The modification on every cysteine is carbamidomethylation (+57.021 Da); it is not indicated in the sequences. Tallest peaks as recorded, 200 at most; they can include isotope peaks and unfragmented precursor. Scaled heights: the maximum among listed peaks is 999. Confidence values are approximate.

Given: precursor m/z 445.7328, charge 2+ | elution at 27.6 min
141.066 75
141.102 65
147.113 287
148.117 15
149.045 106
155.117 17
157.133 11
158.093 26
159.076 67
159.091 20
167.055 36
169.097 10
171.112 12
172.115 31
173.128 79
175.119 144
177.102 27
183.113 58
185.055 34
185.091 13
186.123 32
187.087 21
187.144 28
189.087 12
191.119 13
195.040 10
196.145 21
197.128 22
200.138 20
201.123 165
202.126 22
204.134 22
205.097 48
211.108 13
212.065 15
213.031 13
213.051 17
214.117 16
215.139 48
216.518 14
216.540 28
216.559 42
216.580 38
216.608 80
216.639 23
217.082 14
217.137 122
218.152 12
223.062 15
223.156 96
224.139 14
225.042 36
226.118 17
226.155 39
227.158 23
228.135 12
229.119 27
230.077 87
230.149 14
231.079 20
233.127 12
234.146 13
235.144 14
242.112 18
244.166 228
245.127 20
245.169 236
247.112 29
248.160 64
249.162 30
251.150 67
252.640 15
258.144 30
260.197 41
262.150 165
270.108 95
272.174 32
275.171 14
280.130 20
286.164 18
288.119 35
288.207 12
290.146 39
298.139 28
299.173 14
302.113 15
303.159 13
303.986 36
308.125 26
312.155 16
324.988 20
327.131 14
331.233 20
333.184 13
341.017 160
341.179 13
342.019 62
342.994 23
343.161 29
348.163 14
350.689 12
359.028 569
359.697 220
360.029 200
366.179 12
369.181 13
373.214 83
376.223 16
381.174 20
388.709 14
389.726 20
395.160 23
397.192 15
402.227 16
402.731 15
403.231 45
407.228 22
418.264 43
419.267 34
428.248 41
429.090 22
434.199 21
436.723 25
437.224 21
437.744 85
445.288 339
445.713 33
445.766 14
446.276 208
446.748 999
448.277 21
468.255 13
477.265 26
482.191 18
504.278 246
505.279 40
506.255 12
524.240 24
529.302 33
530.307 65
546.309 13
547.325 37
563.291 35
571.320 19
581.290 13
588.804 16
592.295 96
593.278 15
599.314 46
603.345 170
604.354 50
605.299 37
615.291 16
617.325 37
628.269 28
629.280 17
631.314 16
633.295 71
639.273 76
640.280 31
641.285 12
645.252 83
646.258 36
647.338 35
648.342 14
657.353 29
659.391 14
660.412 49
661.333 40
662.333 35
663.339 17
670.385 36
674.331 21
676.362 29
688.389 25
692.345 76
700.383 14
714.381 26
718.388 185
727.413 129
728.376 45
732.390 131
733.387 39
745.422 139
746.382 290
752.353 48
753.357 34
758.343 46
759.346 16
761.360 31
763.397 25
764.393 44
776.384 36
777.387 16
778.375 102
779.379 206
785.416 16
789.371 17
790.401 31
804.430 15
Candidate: GTEVTLDR [0.90]
Monoisotopic mass: 889.4505 Da
Intensity explained: 11%
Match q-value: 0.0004
Source protein: Hyaluronan binding protein 4 (HABP4, A2VDN1)
Protein's organism: Bos taurus
Stretches of unproven order: G1-T2
Annotation: b2-18 141.066 | y1-17 158.093 | b2 159.076 | y1 175.119 | y4^2+ 252.640 | b3-18 270.108 | b3 288.119 | y2 290.146 | b4-18 369.181 | y3 403.231 | p-18^2+ 436.723 | p-18^2+ iso1 437.224 | y4 504.278 | y4 iso1 505.279 | y5 603.345 | y6-18 714.381 | y6 732.390 | y6 iso1 733.387
Likely interfering peptide: HLDFDSR [z=2] - b2 251.150 | y2 262.150 | b3 366.179 | b5 628.269 | y5 639.273 | y6 752.353

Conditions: The analysed material came from Bos taurus. Holstein bull calves were fed a high or moderate plane of nutrition for the first 12 weeks of life. Testes parenchyma proteomes were compared to see how early life nutrition affects testicular development. Recorded for this sample: material: testes parenchyma. enzyme=trypsin. The measurements used Q Exactive as the mass spectrometer and HCD for fragmentation.